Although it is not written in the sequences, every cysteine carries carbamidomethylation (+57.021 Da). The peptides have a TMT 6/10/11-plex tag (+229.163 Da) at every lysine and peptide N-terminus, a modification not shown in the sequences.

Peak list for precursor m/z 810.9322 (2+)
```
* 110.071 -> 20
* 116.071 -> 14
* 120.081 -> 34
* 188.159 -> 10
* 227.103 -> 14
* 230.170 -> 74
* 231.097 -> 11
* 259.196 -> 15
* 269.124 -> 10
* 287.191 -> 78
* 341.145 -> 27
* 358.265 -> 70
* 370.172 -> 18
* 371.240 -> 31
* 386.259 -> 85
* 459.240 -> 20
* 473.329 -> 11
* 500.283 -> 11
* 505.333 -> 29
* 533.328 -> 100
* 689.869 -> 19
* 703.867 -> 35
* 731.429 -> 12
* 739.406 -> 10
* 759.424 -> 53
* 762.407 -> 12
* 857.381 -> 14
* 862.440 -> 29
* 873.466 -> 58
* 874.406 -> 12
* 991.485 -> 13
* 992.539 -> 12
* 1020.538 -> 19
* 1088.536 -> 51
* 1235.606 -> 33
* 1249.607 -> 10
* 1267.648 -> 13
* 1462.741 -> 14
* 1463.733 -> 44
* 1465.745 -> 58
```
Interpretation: GVFPENFTERVP (confidence 0.99)
Molecular formula: C72[13C]4H114N17[15N]O21
Calculated monoisotopic mass: 1619.8510 Da
Error: -0.7 ppm
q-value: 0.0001
Protein: Myc box-dependent-interacting protein 1 (BIN1, O00499)
Position in protein: 582-593
Marked peaks: y1 116.071 | immonium F 120.081 | int. PE 227.103 | intact tag 230.170 | int. TE 231.097 | a1 259.196 | b1 287.191 | int. PEN 341.145 | a2 358.265 | y3 371.240 | b2 386.259 | y4 500.283 | a3 505.333 | b3 533.328 | b10^2 703.867 | a5 731.429 | b5 759.424 | y7 862.440 | b6 873.466 | y8 991.485 | a7 992.539 | b7 1020.538 | y9 1088.536 | y10 1235.606

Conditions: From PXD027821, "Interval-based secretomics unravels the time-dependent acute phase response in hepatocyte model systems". In terms of species, the sample is from Homo sapiens. Recorded for this sample: material: secretome (cell culture supernatant). The protease used was trypsin. Spectra were acquired on Q Exactive.